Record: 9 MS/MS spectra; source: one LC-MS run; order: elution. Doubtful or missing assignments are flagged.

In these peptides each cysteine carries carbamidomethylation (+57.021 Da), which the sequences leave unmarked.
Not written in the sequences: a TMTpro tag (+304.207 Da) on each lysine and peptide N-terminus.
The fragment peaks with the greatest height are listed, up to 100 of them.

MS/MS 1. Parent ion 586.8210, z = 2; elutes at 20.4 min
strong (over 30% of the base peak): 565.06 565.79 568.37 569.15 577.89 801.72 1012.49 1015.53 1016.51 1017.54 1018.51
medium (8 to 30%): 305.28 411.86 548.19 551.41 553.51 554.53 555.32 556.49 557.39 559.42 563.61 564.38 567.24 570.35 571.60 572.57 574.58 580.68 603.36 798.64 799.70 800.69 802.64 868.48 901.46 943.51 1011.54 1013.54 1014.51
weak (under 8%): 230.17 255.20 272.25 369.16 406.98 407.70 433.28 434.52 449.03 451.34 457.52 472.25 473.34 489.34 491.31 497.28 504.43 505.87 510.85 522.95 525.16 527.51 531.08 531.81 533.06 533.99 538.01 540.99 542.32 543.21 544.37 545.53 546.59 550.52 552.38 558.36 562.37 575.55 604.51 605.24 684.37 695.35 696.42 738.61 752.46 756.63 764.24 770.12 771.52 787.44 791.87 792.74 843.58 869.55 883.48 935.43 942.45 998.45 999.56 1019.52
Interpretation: PSNPSNPR, high
From protein: Peptidyl-prolyl cis-trans isomerase D (PPID, Q08752)
Annotation: 255.20 [y(2)-NH3], 272.25 [y(2)], 369.16 [y(3)-NH3], 489.34 [b(2)], 577.89 [p-H2O++], 603.36 [b(3)], 604.51 [b(3) iso1], 684.37 [y(6)], 771.52 [y(7)], 787.44 [b(5)], 883.48 [b(6)-H2O], 901.46 [b(6)], 998.45 [b(7)], 999.56 [b(7) iso1]

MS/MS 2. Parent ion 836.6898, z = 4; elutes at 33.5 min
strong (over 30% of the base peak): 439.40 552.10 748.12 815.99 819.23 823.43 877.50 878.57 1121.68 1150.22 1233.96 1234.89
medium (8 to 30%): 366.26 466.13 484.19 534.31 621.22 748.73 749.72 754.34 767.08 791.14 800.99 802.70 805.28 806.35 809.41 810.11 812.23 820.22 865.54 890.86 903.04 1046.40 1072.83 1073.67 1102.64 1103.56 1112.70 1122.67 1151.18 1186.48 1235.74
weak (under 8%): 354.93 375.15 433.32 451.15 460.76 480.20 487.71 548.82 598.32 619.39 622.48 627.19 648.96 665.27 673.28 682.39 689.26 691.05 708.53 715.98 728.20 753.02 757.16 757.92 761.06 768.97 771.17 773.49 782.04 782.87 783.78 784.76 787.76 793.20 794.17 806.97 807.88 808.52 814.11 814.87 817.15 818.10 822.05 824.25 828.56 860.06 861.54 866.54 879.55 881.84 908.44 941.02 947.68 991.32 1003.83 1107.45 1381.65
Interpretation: QTSQQPAGPPAQQRPPPQGGPPQ(deam)PGPGPQR, very low; else QTSQQPAGPPAQQRPPPQ(deam)GGPPQPGPGPQR, very low; else QTSQQPAGPPAQ(deam)QRPPPQGGPPQPGPGPQR, very low
Annotation, assuming the first: 433.32 [b(1)], 439.40 [y(4)-H2O or b(5)++], 534.31 [b(2)], 552.10 [b(8)++], 621.22 [b(3)], 708.53 [y(7)], 748.12 [y(22)+++], 767.08 [y(23)+++], 791.14 [y(24)+++], 823.43 [y(25)+++], 877.50 [b(5)], 890.86 [b(14)++], 1102.64 [b(8)], 1121.68 [y(22)++], 1150.22 [y(23)++], 1233.96 [y(25)++]

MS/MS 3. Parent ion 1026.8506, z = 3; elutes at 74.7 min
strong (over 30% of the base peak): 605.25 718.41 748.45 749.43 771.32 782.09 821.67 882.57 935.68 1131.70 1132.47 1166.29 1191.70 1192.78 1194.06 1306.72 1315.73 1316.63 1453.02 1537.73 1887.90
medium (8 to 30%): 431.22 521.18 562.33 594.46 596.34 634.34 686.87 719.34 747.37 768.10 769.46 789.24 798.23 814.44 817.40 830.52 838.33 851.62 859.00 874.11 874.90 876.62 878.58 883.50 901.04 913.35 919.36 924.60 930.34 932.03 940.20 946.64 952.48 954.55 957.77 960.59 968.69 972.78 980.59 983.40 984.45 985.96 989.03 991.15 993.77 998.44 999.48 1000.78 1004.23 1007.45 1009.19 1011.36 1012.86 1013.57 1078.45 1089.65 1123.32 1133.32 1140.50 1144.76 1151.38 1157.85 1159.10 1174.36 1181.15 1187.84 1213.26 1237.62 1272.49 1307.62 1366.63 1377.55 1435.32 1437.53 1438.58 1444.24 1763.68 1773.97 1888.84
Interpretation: TDLNPDNLQGGDDLDPNYVLSSR(cit)VR, high
From protein: Creatine kinase B-type (CKB, P12277)
Annotation: 431.22 [y(3)], 596.34 [y(10)++], 605.25 [y(5)], 634.34 [b(3)], 718.41 [y(6)], 719.34 [y(6) iso1], 748.45 [b(4)], 749.43 [b(4) iso1], 768.10 [y(13)++], 821.67 [b(13)-H2O++], 830.52 [b(13)++], 882.57 [y(16)++], 935.68 [b(15)-H2O++], 946.64 [y(17)++], 960.59 [b(6)], 980.59 [y(8)], 1131.70 [b(18)++], 1166.29 [y(21)++], 1181.15 [b(19)++], 1191.70 [y(10)], 1192.78 [y(10) iso1], 1237.62 [b(20)++], 1306.72 [y(11)], 1307.62 [y(11) iso1], 1315.73 [b(9)], 1316.63 [b(9) iso1], 1453.02 [b(24)++], 1887.90 [b(15)], 1888.84 [b(15) iso1]

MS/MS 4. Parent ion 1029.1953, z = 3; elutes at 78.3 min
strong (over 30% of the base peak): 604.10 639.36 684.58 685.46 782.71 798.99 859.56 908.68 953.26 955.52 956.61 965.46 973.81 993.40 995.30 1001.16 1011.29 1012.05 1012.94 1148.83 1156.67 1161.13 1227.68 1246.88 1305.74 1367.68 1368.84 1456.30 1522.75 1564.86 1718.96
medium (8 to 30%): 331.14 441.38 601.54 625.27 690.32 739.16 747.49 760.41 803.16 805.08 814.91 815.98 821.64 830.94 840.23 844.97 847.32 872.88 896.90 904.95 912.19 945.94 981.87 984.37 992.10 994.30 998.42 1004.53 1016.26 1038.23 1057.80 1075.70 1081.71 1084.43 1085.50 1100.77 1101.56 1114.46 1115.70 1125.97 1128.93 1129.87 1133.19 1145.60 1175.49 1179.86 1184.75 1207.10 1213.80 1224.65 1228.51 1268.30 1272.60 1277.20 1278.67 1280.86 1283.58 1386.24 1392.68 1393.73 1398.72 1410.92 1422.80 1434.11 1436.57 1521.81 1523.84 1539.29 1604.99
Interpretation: SSSALASANLADEPVPDAEPEDGLLGVR picked at isotope +1, high
From protein: Caskin-1 (CASKIN1, Q8WXD9)
Annotation: 331.14 [y(3)], 684.58 [y(13)++], 782.71 [y(15)++], 821.64 [b(6)], 847.32 [y(16)++], 859.56 [b(15)++], 955.52 [y(9)], 956.61 [y(9) iso1], 965.46 [b(17)++], 992.10 [b(18)-H2O++], 1001.16 [b(18)++], 1084.43 [y(10)], 1114.46 [b(20)++], 1224.65 [y(24)++], 1367.68 [y(13)], 1368.84 [b(25)-H2O++], 1392.68 [b(12)], 1393.73 [b(12) iso1], 1521.81 [b(13)]

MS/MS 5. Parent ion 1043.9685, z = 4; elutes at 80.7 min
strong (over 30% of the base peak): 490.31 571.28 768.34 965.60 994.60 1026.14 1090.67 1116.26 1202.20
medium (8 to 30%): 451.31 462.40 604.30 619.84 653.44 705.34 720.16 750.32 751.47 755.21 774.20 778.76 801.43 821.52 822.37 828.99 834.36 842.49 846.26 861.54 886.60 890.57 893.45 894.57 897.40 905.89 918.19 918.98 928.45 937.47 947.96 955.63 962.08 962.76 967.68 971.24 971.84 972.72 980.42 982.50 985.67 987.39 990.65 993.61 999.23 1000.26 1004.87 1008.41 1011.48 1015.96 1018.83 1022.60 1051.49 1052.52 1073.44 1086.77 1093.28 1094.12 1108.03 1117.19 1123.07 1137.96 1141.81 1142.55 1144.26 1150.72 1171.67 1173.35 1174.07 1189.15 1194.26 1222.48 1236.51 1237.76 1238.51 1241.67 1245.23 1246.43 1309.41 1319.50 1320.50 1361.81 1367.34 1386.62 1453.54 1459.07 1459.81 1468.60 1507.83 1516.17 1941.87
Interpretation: GQPYATEWSDDESGNPFGGSETN(deam)GGANPFEDDSK picked at isotope +1, moderate; else GQPYATEWSDDESGNPFGGSETNGGAN(deam)PFEDDSK picked at isotope +1, very low
From protein: Protein kinase C and casein kinase substrate in neurons protein 1 (PACSIN1, Q9BY11)
Annotation, assuming the first: 451.31 [y(1)], 490.31 [b(2)], 571.28 [y(7)++], 653.44 [y(3)], 750.32 [b(4)], 751.47 [b(4) iso1], 768.34 [y(4)], 821.52 [b(5)], 822.37 [b(5) iso1], 828.99 [y(13)++], 893.45 [y(14)++], 897.40 [y(5)], 965.60 [y(16)++], 1051.49 [b(7)], 1052.52 [b(7) iso1], 1116.26 [y(19)++], 1150.72 [b(19)++], 1173.35 [y(20)++], 1194.26 [b(20)++], 1245.23 [y(22)++], 1367.34 [y(24)++], 1459.07 [b(26)++ or y(26)-H2O++], 1468.60 [y(26)++], 1516.17 [b(27)++], 1941.87 [b(15)]

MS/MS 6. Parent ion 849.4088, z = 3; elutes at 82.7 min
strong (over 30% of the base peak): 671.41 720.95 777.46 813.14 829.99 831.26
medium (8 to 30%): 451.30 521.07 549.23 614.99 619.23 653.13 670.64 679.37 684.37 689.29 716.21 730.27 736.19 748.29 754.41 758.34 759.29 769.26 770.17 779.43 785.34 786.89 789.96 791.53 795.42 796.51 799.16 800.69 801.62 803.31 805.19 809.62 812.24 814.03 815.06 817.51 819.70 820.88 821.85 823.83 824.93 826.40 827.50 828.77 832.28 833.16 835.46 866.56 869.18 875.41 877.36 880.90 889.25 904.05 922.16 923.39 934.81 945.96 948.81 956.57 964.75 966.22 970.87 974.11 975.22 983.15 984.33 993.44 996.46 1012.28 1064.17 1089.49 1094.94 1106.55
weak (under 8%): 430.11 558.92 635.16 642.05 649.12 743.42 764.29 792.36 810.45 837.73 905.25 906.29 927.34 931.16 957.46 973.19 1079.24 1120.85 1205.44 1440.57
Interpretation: CVALSDYDLVLAEDEEMNR, high
Annotation: 549.23 [y(4)], 635.16 [b(3)], 671.41 [b(9)++], 720.95 [b(10)++], 730.27 [b(4)-H2O], 748.29 [b(4)], 777.46 [b(11)++], 813.14 [b(12)++], 835.46 [b(5)], 877.36 [b(13)++], 922.16 [y(7)], 934.81 [b(14)++], 956.57 [y(16)++], 993.44 [y(8)], 1064.17 [b(16)++], 1106.55 [y(9)], 1205.44 [y(10)], 1440.57 [b(10)]

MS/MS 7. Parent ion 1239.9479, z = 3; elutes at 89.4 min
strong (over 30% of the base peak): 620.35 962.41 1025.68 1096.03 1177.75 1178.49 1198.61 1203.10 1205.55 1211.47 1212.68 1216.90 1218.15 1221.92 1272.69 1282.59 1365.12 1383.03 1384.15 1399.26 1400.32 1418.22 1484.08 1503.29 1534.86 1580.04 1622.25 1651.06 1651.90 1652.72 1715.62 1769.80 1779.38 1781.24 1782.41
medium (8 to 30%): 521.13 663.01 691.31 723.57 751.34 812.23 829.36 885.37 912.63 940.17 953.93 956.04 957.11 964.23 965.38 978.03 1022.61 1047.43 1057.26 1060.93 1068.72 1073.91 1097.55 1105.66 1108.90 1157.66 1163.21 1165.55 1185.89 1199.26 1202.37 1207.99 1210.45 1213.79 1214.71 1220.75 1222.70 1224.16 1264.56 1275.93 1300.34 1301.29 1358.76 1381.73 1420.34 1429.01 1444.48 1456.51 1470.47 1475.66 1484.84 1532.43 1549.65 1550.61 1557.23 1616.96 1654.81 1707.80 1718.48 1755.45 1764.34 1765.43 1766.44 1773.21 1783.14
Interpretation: STEESLSEDVFTESELSPIREELVSSDELR picked at isotope +1, moderate
Annotation: 751.34 [b(4)], 1047.43 [y(9)], 1218.15 [y(21)++], 1264.56 [b(9)-H2O], 1275.93 [y(22)++], 1282.59 [b(9)], 1381.73 [b(10)], 1384.15 [y(24)++], 1400.32 [b(22)++], 1484.08 [y(26)++], 1549.65 [b(25)++], 1651.06 [b(27)++], 1715.62 [b(28)++]

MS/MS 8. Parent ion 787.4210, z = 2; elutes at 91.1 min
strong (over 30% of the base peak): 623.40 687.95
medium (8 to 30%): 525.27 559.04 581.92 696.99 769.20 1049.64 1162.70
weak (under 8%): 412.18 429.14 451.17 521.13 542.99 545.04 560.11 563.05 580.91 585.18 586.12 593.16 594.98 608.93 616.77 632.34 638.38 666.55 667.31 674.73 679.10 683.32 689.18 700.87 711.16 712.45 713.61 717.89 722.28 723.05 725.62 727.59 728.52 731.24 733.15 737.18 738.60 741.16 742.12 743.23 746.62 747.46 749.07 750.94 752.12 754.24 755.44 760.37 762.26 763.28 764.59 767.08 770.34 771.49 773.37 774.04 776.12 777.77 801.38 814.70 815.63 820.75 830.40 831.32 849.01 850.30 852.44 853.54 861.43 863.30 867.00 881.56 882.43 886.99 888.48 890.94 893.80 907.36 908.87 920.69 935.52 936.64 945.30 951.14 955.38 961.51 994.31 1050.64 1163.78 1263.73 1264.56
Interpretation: EEPIYIITEY, high
From protein: Tyrosine-protein kinase Lyn (LYN, P07948)
Annotation: 412.18 [y(3)], 525.27 [y(4)], 632.34 [a(3)], 773.37 [b(4)], 936.64 [b(5)], 1049.64 [b(6)], 1050.64 [b(6) iso1], 1162.70 [b(7)], 1163.78 [b(7) iso1], 1263.73 [b(8)], 1264.56 [b(8) iso1]

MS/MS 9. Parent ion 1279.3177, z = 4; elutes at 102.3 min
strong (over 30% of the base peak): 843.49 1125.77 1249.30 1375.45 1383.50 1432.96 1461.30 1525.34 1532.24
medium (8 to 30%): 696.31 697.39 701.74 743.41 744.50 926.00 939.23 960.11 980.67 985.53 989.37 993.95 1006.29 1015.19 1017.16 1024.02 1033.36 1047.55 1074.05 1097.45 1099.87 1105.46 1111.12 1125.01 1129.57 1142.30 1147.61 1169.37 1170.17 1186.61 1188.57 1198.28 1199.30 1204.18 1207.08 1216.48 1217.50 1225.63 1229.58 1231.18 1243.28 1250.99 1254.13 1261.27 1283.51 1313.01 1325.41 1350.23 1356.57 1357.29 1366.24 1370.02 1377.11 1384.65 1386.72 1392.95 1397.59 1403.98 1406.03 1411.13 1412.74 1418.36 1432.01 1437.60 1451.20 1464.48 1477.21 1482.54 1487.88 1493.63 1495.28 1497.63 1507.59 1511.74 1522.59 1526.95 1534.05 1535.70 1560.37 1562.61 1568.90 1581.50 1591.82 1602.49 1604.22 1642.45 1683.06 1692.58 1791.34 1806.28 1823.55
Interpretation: EDFFPDYEENGTDLSGAGDPYLDDIDDEM(ox)DPEIEEAYEK picked at isotope +2, very low; else EDFFPDYEENGTDLSGAGDPYLDDIDDEMDP(ox)EIEEAYEK picked at isotope +2, very low
Annotation, assuming the first: 696.31 [b(3)], 743.41 [y(3)], 843.49 [b(4)], 1231.18 [b(20)++], 1375.45 [y(20)++], 1432.96 [y(21)++], 1461.30 [y(22)++], 1525.34 [y(24)++], 1526.95 [y(10)], 1568.90 [y(25)++], 1683.06 [y(27)++]

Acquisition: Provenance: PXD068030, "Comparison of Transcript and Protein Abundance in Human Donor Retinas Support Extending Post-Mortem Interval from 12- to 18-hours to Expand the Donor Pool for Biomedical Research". Sample species: Homo sapiens. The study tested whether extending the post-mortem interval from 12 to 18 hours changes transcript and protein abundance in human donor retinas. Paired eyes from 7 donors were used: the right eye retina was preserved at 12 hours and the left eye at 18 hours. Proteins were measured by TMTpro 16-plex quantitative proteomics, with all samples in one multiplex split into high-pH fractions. Recorded for this sample: material: retina (macular punch inferior to fovea); mixed in multiplex: post-mortem interval 12 h and 18 h, 7 donors; fraction: high pH fraction 17% acetonitrile. Peptides were produced with trypsin as the protease. The mass spectrometer used was Orbitrap Eclipse, with CID as the fragmentation method. Fragment m/z values are accurate only to about 0.5.